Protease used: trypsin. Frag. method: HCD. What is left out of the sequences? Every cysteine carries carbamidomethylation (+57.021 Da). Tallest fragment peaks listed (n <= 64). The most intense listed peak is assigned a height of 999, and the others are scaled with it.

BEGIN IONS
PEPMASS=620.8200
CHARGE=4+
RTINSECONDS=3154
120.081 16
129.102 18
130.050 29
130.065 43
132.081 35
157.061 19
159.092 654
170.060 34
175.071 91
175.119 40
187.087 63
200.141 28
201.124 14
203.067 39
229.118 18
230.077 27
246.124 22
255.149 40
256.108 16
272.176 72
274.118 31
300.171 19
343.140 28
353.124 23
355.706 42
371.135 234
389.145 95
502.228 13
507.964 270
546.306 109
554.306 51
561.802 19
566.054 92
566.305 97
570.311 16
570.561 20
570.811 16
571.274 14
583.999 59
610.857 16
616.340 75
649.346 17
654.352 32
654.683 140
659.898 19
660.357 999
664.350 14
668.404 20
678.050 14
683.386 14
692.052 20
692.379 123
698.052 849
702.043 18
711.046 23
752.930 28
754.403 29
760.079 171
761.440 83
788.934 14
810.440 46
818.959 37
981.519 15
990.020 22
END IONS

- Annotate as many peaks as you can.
  - y16 3+, 660.357
- y17 3+, 698.052
- imm(W), 159.092
- y12 3+, 507.964
- b3-H2O, 371.135
- y18 3+, 760.079
- y13 3+, 546.306
- b3, 389.145
- a2, 175.071
- y12 2+, 761.440
- int WL-CO, 272.176
- y14 3+, 583.999
- y5, 554.306
- y13-NH3 2+, 810.440
- y6 2+, 355.706
- y1, 175.119
- b2, 203.067
- y13 2+, 818.959
- int SW, 274.118
- y12-NH3 2+, 752.930
- int DN, 230.077
- int SW-CO, 246.124
- y11 2+, 668.404
- y18 4+ isotope, 570.561
- int WL, 300.171
- int LD, 229.118
- y18 4+ 2nd isotope, 570.811
- int SW-H2O, 256.108
- y18 4+, 570.311
- y16-NH3 2+, 981.519
- int LD-CO, 201.124
- b4, 502.228

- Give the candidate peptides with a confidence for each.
  * DSWLDNIDWVKIRERPPGQR	highly likely, 90%